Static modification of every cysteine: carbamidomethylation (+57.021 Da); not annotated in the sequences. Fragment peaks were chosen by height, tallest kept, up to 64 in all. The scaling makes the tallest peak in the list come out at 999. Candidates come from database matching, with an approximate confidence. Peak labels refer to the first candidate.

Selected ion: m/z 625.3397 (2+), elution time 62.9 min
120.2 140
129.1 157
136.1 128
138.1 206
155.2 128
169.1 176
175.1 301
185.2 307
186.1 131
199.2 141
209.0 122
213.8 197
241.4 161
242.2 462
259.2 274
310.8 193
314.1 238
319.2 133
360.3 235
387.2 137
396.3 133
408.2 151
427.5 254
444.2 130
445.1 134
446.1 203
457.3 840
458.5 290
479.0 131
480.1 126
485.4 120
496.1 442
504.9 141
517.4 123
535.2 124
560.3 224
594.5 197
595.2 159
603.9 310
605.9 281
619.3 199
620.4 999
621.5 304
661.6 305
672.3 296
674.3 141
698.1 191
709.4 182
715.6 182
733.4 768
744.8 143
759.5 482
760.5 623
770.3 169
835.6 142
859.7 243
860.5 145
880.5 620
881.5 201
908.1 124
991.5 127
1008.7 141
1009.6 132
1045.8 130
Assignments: y1 +R 175.1, y3 +AN 360.3, y4 +P 457.3, y5 +Y 620.4, y5 2+ 310.8, y6 +L 733.4, y7 +F 880.5, y8 +Q 1008.7, y8 2+ 504.9, b2 +GA 129.1, b3 +I 242.2, b5 +QF 517.4, y8-NH3 991.5, F immonium 120.2, Y immonium 136.1, y5 13C 621.5, y7 13C 881.5
ID: GAIQFLYPANR
Assignment confidence: 0.99
Next best: none in contention
Elemental formula: C58H88N16O15
Calculated monoisotopic mass: 1248.6615 Da
Explained intensity: 38%
Bonds covered: 8 of 10
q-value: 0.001
Protein match: Maltokinase (treS, A0A1S1P8L9)
Taxon: Methylorubrum extorquens
Residues the ladder does not order: G1-A2, A9-N10

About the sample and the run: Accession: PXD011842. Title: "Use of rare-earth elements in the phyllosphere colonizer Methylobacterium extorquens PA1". Sample from Methylorubrum extorquens PA1. Sample conditions: strain: PA1; material: bacterial cells. Proteolytic enzyme: trypsin. How were the spectra acquired? On Orbitrap Fusion, using HCD. Fragment masses are of low resolution, good to about 0.5 m/z.